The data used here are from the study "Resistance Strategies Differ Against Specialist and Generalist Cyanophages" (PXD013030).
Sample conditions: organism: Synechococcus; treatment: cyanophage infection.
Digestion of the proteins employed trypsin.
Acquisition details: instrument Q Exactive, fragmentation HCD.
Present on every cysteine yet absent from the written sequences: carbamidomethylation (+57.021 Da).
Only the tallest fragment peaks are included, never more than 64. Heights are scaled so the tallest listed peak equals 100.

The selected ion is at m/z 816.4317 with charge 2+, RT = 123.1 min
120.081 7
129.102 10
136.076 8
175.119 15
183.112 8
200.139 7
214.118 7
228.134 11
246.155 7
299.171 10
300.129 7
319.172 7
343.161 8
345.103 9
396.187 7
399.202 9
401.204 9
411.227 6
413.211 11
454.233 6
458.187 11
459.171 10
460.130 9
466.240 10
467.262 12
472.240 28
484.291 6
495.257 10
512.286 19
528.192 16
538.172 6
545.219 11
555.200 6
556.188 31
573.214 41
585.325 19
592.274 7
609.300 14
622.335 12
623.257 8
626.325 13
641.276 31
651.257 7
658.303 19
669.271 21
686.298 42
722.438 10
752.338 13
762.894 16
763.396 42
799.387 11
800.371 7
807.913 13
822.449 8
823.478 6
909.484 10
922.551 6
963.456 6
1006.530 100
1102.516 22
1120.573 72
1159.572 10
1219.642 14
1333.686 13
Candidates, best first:
1) IGQNVNPSSIK(+27.99)FSGR (prob. 85%)
Elemental formula: C70H114N22O23
Mass error: +3.8 ppm
Backbone bonds with an ion: 10 of 14
Interpreted peaks:
immonium F	120.08
y1	175.12
b3	299.17
int. GQN	300.13
y3	319.17
b4-NH3	396.19
b4	413.21
y4	466.24
a5	484.29
b5-NH3	495.26
b5	512.29
b6-NH3	609.30
y5	622.34
b6	626.33
p-NH3++	807.91
y7	822.45
y8	909.48
y9	1006.53
y10	1120.57
y11	1219.64
y12	1333.69